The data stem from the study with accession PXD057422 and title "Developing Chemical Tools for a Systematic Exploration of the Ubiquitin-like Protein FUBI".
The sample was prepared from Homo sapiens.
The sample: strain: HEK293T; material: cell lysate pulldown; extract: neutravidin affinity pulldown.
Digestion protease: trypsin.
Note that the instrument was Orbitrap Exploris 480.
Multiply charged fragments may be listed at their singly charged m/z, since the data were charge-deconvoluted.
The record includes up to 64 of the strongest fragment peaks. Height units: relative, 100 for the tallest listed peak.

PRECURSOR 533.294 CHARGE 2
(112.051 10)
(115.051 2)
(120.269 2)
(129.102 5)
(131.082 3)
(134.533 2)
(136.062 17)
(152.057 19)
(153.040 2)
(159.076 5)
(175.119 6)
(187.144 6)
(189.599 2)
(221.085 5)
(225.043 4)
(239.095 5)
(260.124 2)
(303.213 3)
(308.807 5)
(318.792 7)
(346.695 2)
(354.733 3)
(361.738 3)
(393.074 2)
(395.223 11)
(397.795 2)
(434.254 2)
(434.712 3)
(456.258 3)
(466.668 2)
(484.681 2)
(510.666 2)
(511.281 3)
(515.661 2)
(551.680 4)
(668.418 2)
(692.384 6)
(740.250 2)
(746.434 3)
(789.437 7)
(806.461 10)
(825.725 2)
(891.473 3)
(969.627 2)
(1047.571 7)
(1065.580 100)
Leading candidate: SATPPRPPSR
Match confidence: 0.55
Explained peaks:
a2	131.082
b2	159.076
y1	175.119
b3	260.124
y6-NH3^2	346.695
y7-NH3^2	395.223
y4	456.258
y6-NH3	692.384
y7-NH3	789.437
y7	806.461
b9	891.473
p	1065.580